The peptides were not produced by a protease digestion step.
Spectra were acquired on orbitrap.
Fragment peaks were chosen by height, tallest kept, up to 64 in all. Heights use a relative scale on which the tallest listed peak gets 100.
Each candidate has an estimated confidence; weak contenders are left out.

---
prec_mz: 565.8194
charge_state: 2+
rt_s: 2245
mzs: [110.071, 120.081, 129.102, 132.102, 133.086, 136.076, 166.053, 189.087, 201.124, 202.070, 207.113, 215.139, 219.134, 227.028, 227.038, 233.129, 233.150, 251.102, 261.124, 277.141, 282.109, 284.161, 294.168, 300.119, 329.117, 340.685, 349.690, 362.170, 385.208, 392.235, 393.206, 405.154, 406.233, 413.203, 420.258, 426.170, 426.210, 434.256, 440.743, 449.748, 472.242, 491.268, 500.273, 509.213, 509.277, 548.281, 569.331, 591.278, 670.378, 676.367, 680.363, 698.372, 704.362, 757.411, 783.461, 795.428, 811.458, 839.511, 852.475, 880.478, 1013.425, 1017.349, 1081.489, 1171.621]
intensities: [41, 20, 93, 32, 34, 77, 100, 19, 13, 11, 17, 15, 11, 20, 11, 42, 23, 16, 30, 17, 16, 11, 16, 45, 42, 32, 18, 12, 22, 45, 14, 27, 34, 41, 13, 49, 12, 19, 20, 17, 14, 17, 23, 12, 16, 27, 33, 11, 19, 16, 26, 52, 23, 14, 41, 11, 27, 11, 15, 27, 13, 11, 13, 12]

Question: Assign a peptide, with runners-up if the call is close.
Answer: {"HRFKELSTL": "secure"}

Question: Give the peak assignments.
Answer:
110.071	immonium H
120.081	immonium F
132.102	y1
215.139	y2-18
233.150	y2
277.141	b2-17
294.168	b2
340.685	b5-18^2+
349.690	b5^2+
406.233	b6^2+
440.743	b7-18^2+
449.748	b7^2+
491.268	b8-18^2+
500.273	b8^2+
569.331	b4
670.378	a5
680.363	b5-18
698.372	b5
783.461	a6
811.458	b6
880.478	b7-18

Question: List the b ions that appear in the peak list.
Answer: b2, b4, b5, b6, b7 and b8.